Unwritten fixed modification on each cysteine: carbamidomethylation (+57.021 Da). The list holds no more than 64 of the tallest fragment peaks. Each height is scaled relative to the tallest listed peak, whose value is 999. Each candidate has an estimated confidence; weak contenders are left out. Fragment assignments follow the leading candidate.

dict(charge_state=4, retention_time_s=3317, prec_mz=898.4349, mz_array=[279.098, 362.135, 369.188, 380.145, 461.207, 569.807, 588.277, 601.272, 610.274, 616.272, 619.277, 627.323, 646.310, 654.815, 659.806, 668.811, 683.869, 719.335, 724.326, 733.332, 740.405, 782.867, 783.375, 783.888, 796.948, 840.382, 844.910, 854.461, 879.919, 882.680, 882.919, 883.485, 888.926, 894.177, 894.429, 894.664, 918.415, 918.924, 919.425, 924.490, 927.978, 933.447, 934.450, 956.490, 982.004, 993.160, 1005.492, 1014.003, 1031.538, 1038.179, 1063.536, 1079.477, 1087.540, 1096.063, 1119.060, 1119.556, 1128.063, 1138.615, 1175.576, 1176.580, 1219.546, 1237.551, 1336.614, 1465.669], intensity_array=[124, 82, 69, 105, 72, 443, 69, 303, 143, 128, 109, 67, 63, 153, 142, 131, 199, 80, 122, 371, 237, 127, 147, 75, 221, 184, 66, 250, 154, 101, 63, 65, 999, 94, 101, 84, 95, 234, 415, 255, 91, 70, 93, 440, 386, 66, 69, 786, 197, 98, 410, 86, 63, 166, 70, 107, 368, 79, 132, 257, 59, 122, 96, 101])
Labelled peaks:
1138.615 → y10
569.807 → y10++
627.323 → y11++ +D
683.869 → y12++ +L
740.405 → y13++ +I
796.948 → y14++ +L
854.461 → y15++ +D
927.978 → y16++ +M(+15.99)
956.490 → y17++ +G
1014.003 → y18++ +D
1063.536 → y19++ +V
1128.063 → y20++ +E
1038.179 → y28+++
279.098 → b2 +YD
380.145 → b3 +T
616.272 → b5 +VH
1079.477 → b9
1237.551 → b11 +GT
619.277 → b11++
1336.614 → b12 +V
668.811 → b12++
1465.669 → b13 +E
733.332 → b13++
782.867 → b14++ +V
840.382 → b15++ +D
924.490 → y17-CH4SO++
982.004 → y18-CH4SO++
1005.492 → y18-NH3++
1031.538 → y19-CH4SO++
1096.063 → y20-CH4SO++
1119.060 → y20-H2O++
1119.556 → y20-NH3++
362.135 → b3-H2O
461.207 → b4-H2O
783.375 → b7-H2O
1219.546 → b11-H2O
610.274 → b11-H2O++
659.806 → b12-H2O++
724.326 → b13-H2O++
588.277 → a5
894.177 → p-NH3++++
894.429 → p-NH3++++ M+1
Ranking:
1. YDTVHGKYDGTVEVDGM(+15.99)DLILDGQRVPTSHTR (confidence 0.99)
Elemental formula: C153H240N44O54S | Calculated monoisotopic mass: 3589.7107 Da | Error: -0.1 ppm | Backbone bonds with an ion: 17 of 31 | Protein match: Glyceraldehyde-3-phosphate dehydrogenase (GAP, D7FSU9) | Protein positions: 90-121 | Order not shown by the fragments: Y1-D2, G6-D9, G10-T11, G23-R32

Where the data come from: Sampled organism(s): Ectocarpus siliculosus. The sample: strain: Ec32; material: histones from isolated nuclei; extract: acid-extracted histones, SDS-PAGE gel band, protease digest. Digestion was done with trypsin. Fragmentation was carried out by HCD, with Q Exactive HF-X as the instrument.